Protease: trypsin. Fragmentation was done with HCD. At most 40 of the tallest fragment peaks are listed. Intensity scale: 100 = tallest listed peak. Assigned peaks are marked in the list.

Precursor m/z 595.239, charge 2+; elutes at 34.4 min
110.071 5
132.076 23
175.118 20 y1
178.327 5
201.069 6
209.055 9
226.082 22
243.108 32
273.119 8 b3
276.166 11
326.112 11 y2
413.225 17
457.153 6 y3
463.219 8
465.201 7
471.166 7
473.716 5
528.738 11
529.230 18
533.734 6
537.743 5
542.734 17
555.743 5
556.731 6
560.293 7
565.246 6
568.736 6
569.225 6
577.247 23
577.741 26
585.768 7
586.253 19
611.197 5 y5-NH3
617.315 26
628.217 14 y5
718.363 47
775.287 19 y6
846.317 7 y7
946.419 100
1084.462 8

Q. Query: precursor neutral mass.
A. Multiplying (m/z − 1.00728) by 2 gives a neutral mass of 1188.463 Da.

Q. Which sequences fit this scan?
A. SGQAAFGNMC(+47.98)R
Posterior probability: 90%
Could also be: none found

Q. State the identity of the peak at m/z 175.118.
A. The ion observed at m/z 175.118 is y1. It represents the last residue (R), charge 1+.

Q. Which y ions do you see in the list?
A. y1, y2, y3, y5, y6 and y7.

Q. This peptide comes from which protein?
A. 60S ribosomal protein l2 (Rt10032_c10g4331, A0A511KLF9, Rhodotorula toruloides), residues 89 to 99 (other genes whose proteins hold it: 2).